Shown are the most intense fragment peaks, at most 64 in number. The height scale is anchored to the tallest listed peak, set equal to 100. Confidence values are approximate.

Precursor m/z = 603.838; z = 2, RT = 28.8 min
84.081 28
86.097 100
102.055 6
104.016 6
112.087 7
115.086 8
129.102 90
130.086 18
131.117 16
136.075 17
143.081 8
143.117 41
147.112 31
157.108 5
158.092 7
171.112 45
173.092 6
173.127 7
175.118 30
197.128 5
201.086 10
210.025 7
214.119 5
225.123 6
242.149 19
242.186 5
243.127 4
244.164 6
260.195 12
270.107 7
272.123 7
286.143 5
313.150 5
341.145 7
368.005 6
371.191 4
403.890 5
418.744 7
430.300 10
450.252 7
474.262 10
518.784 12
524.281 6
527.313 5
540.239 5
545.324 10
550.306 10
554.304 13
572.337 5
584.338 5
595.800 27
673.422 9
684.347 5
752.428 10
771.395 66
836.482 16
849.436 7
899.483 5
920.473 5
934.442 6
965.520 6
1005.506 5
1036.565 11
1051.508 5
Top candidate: VAAEYKDGILK [99%]
Mods: none; Elemental formula: C55H91N13O17; Calculated monoisotopic mass: 1205.6656 Da; Matched intensity: 64%; Bond coverage: 9 of 10; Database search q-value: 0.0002; Protein: Heat shock protein, Hsp20 family (NITMOv2_3932, A0A0K2GI74); Location: 128-138; Taxon: Nitrospira moscoviensis; Neutral mass: 1205.661 Da; Residues the ladder does not order: G8-I9
Labelled peaks: Imm-K-NH3 at 84.08; Imm-L/I at 86.10; Imm-E at 102.06; internal AA-CO at 115.09; y1-H2O at 129.10; y1-NH3 at 130.09; Imm-Y at 136.08; internal AA at 143.08; a2 at 143.12; y1 at 147.11; b2 at 171.11; internal AE-CO at 173.09; internal AE at 201.09; b3 at 242.15; y2-H2O at 242.19; y2 at 260.20; internal AAE at 272.12; b4 at 371.19; y7²⁺ at 418.74; y4 at 430.30; y8-H2O²⁺ at 474.26; y9²⁺ at 518.78; y5-H2O at 527.31; y5 at 545.32; y10²⁺ at 554.30; y6 at 673.42; y7 at 836.48; y8 at 965.52; y9 at 1036.57
Looks chimeric with: RMAPVESYVR [z=2] - y1 at 175.12; y4 at 524.28; b6 at 684.35; y8 at 920.47; b8 at 934.44

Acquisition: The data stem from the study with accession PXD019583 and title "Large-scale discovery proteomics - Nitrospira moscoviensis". The biological material was derived from Nitrospira moscoviensis. The sample: run type: fraction series; strain: M-1; genome: NZ_CP011801.1; material: cells; medium: NOB mineral salts medium with nitrite; setting: membrane bioreactor, steady state; extract: soluble protein fraction, high pH reversed-phase fractionated; fraction: high pH fraction 3. Proteins were cut into peptides with trypsin. These spectra were measured on Q Exactive.